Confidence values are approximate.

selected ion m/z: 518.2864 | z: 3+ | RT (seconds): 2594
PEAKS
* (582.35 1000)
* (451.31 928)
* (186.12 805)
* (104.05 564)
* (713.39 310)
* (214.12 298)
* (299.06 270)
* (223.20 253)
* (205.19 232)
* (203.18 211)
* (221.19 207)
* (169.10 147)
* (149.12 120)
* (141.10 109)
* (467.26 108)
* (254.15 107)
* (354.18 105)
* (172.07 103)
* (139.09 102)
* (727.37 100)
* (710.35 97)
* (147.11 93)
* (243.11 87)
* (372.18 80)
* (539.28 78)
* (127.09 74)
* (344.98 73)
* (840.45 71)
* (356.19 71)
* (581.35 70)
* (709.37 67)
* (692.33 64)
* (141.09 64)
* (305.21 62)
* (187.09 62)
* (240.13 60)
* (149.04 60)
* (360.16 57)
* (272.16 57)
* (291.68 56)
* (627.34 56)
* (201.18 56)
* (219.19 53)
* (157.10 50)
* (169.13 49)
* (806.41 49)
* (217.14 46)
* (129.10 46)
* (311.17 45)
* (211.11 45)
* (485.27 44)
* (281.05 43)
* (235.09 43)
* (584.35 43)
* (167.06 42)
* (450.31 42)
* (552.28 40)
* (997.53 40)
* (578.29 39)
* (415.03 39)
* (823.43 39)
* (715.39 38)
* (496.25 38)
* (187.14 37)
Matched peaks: 104.05 [immonium M] | 129.10 [VG-CO internal] | 157.10 [VG internal] | 172.07 [GN internal] | 186.12 [a2] | 214.12 [b2] | 243.11 [AGN internal] | 254.15 [GTI-H2O internal] | 272.16 [GTI internal] | 291.68 [y2(2+)] | 354.18 [b4-H2O] | 372.18 [b4] | 451.31 [y1] | 467.26 [b5-H2O] | 485.27 [b5] | 539.28 [b6-NH3] | 582.35 [y2] | 709.37 [b8-H2O] | 710.35 [b8-NH3] | 713.39 [y3] | 727.37 [b8] | 823.43 [b9-NH3] | 840.45 [b9] | 997.53 [y6]
Leading candidate: NVGTIAGNLMMK[iTRAQ8plex] (0.99)
PTMs: an iTRAQ 8-plex tag on K12 | Formula: C59[13C]7H117N18[15N]O19S2 | Error: -3.0 ppm | Order taken from the database: N1-V2, G3-T4, G7-N8

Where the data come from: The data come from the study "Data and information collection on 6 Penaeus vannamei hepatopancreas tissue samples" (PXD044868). Derived from Penaeus vannamei. Hepatopancreas protein extraction, iTRAQ labelling of pooled subgroups (3 per group), LC-MS/MS on a Q Exactive HF. Cleavage enzyme: trypsin. Mass spectrometer used: Q Exactive HF.